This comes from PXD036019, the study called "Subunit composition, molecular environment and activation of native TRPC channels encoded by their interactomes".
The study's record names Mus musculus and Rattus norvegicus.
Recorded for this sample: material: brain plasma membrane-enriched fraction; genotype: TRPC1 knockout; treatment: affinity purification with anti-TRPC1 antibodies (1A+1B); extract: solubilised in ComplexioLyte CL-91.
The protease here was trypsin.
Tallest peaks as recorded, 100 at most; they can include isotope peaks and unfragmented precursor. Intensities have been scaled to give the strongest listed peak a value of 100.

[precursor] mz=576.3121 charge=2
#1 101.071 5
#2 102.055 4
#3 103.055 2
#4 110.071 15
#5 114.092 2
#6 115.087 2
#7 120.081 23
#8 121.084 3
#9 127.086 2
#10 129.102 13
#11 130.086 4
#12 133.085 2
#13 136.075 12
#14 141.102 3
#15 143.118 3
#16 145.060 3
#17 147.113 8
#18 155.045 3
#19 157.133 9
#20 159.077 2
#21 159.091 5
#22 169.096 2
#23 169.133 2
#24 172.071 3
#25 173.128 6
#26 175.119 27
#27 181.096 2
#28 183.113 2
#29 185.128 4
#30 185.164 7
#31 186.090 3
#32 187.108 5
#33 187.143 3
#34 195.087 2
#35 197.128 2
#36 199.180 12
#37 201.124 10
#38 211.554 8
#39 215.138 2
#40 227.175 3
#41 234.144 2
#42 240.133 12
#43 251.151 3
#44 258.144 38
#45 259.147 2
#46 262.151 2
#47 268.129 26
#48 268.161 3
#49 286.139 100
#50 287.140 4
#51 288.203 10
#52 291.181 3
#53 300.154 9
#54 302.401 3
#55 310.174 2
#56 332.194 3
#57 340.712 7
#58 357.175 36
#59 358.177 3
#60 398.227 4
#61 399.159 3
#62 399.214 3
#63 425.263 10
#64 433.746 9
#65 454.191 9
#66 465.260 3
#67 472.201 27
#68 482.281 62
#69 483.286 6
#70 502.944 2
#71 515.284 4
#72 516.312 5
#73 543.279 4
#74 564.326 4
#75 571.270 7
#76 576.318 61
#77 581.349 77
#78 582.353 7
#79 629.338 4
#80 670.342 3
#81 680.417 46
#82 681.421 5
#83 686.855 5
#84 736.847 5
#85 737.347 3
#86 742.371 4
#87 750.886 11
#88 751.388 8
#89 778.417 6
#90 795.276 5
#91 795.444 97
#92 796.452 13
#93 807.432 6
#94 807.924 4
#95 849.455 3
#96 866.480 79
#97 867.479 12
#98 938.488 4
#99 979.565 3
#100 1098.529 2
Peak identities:
y1	175.119
y2	288.203
y3	425.263
y4	482.281
y5	581.349
y5^2	291.181
y6	680.417
y6^2	340.712
y7	795.444
y7^2	398.227
y8	866.480
y8^2	433.746
y9	979.565
b3	286.139
b4	357.175
b5	472.201
b6	571.270
b7	670.342
y4-NH3	465.260
y5-NH3	564.326
y7-NH3	778.417
y8-NH3	849.455
b2-H2O	155.045
b3-H2O	268.129
b5-H2O	454.191
a2	145.060
a3	258.144
a6	543.279
parent^2	576.318
int LA-CO	157.133
int SL-CO	173.128
int SL-H2O	183.113
int LA	185.128
int GH	195.087
int SL	201.124
int HL	251.151
int LAD	300.154
imm. H	110.071
a3 13C	259.147
b3 13C	287.140
b4 13C	358.177
y4 13C	483.286
y5 13C	582.353
y6 13C	681.421
y7 13C	796.452
y8 13C	867.479
Candidates: {"[+27.9949]-GSLADVVGHLR": "75%", "GS[+27.9949]LADVVGHLR": "15%", "something else": "10%"}
Neutral mass: 1150.610 Da